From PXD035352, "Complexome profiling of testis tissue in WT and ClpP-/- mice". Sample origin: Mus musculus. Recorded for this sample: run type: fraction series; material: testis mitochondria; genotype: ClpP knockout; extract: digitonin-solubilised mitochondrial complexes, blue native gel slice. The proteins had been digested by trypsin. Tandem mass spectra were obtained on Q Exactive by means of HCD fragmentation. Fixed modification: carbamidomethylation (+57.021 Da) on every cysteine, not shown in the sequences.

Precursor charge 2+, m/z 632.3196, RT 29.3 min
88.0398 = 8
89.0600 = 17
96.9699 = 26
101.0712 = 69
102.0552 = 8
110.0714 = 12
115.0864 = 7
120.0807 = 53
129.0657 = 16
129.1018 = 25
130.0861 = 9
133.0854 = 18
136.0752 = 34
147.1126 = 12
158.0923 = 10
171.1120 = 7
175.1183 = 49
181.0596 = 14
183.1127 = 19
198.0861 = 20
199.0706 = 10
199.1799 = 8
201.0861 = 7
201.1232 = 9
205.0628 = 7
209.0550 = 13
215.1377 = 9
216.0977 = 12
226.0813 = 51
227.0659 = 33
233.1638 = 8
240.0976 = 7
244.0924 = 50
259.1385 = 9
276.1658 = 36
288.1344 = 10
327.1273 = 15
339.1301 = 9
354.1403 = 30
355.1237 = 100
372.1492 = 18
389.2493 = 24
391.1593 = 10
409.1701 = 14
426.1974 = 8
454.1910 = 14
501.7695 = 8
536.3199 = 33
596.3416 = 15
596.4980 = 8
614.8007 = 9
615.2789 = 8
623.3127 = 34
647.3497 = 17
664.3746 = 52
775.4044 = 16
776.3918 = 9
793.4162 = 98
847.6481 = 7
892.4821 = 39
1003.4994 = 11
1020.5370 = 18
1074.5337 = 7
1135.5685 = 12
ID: QDQVEQFLTR
Confidence: 0.99
Runners-up: -
Modifications: none | Chemical formula: C54H86N16O19 | Precursor mass error: -0.7 ppm | Matched intensity: 68% | Bond coverage: 9 of 9 | From protein: 4-hydroxyphenylpyruvate dioxygenase-like protein (Hpdl, Q8K248) | Species: Mus musculus | Precursor neutral mass: 1262.625 Da | Residues whose order the peaks leave open: none
Fragment matches: 88.0398: immonium D, 101.0712: a1, 102.0552: immonium E, 120.0807: immonium F, 158.0923: y1-17, 175.1183: y1, 215.1377: LT internal, 216.0977: a2, 226.0813: b2-18, 227.0659: b2-17, 244.0924: b2, 259.1385: y2-17, 276.1658: y2, 354.1403: b3-18, 355.1237: b3-17, 372.1492: b3, 389.2493: y3, 454.1910: b4-17, 501.7695: y8-18(2+), 536.3199: y4, 623.3127: parent-18(2+), 647.3497: y5-17, 664.3746: y5, 775.4044: y6-18, 776.3918: y6-17, 793.4162: y6, 892.4821: y7, 1020.5370: y8, 1135.5685: y9